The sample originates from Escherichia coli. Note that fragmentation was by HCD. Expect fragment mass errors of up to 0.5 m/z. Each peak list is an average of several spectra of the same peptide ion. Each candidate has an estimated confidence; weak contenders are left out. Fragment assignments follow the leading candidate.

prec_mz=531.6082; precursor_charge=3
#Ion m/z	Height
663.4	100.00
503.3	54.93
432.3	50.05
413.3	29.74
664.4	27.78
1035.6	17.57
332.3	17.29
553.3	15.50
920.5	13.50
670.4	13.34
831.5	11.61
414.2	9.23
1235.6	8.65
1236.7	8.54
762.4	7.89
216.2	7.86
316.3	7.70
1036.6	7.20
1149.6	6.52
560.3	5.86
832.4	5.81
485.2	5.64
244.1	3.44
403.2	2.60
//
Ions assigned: y6++ 332.3 | y4 432.3 | y5 503.3 | y6 663.4 | y6 iso1 664.4 | y7 762.4 | b8 831.5 | b8 iso1 832.4 | y9 920.5 | y10 1035.6 | y10 iso1 1036.6 | y12 1235.6
Assignment: IFPSIDTGVC[Carbamidomethyl]AASVR
ID confidence: 0.99
Chemical formula: C69H113N19O22S | Calculated mass: 1591.8028 Da | Share of listed intensity explained: 74% | Bond coverage: 7 of 14 | Protein: Thiol peroxidase (tpx, P0A862) | Protein positions: 52-66 | Residues the ladder does not order: I1-P3, S4-I5, T7-G8, A12-R15